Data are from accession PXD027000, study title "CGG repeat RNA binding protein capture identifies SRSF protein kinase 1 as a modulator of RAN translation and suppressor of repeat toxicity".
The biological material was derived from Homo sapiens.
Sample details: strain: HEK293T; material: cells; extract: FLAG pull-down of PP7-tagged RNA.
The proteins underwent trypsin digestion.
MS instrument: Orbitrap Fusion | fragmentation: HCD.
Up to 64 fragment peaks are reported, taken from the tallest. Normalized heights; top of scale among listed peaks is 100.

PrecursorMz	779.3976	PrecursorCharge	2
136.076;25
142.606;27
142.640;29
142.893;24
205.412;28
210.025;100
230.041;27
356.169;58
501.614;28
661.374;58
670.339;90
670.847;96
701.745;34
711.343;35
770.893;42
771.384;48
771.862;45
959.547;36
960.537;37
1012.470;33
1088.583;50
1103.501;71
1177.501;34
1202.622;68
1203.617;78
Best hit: AFHNEAQVNPER[Label:13C(6)15N(4)]K[Label:13C(6)15N(2)]
Est. probability: 0.90
Competing matches: none
Modifications: a heavy SILAC label on R12 and a heavy SILAC label on K13; Monoisotopic mass: 1556.7815 Da; Error: -0.5 ppm; Explained intensity: 40%; Protein's organism: Homo sapiens
Peak assignments:
y5 661.374
y8 959.547
y9 1088.583
y10 1202.622
y11++ 670.339
b3 356.169
prec-NH3++ 770.893
y10 iso1 1203.617